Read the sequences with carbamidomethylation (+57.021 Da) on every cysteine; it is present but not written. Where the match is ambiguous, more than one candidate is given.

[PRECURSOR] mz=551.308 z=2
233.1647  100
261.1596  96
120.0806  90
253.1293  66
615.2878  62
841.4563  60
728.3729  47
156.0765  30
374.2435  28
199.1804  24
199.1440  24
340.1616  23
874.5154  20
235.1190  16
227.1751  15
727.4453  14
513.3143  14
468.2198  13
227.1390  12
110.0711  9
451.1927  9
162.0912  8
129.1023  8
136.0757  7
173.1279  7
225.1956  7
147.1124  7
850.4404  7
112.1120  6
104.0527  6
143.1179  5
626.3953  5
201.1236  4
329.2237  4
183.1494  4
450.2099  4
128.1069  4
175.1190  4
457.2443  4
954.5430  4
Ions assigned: [(233.1647, "a2"), (261.1596, "b2"), (120.0806, "immonium F"), (253.1293, "y2"), (615.2878, "y5"), (841.4563, "y7"), (728.3729, "y6"), (156.0765, "y1"), (374.2435, "b3"), (199.1804, "LL-28 internal"), (340.1616, "y3"), (235.1190, "y2-18"), (227.1751, "LL internal"), (468.2198, "y4"), (110.0711, "immonium H"), (451.1927, "y4-17"), (450.2099, "y4-18"), (954.5430, "y8")]
Match: FLLLFQSPH, 99%
Mods: none; Theoretical neutral mass: 1100.6019 Da; Intensity explained: 79%; Cleavages seen: 8 of 8; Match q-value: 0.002; Termini: one end was not made by the enzyme; Residues whose order the peaks leave open: none

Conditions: The sample was sourced from Nicotiana benthamiana. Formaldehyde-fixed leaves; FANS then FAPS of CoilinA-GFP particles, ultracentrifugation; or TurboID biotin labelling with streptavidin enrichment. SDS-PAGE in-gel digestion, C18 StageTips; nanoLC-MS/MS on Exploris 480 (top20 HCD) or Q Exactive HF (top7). Enzyme: trypsin. Fragments with a clear isotope pattern were recalculated as singly charged ions.